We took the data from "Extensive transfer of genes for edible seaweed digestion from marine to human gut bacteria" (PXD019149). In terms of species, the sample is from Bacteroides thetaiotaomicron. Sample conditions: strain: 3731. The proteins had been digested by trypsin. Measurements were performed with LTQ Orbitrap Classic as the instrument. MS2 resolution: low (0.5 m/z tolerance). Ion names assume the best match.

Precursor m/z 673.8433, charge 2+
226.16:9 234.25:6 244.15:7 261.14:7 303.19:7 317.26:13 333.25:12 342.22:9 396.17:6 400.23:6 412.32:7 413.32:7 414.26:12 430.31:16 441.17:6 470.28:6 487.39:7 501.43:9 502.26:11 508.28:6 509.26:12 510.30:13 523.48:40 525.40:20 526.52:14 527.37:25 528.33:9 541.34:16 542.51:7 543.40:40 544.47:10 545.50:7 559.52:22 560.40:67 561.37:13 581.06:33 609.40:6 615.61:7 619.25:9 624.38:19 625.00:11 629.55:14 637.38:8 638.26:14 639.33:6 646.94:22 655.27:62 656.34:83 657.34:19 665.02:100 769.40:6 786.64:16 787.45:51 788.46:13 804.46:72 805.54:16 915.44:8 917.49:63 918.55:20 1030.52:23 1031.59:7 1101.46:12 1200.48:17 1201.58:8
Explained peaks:
y3 +AVK 317.26
y6 +GAD 560.40
y8 +ED 804.46
y9 +I 917.49
y10^2 +K 523.48
y11^2 +D 581.06
y12^2 +S 624.38
b4 430.31
b5 +I 543.40
b7 +ED 787.45
b9 +GA 915.44
b10 +D 1030.52
b11 +A 1101.46
y4-H2O 414.26
b4-H2O 412.32
b4-NH3 413.32
b5-H2O 525.40
b7-H2O 769.40
precursor-H2O^2 665.02
b5 iso1 544.47
y6 iso1 561.37
b7 iso1 788.46
y8 iso1 805.54
y9 iso1 918.55
b10 iso1 1031.59
Candidate: VSDKIEDGADAVK
Probability correct: 99%
Precursor mass error: -0.4 ppm | Explained intensity: 56% | Precursor neutral mass: 1345.672 Da | Stretches of unproven order: E6-D7, G8-A9, V12-K13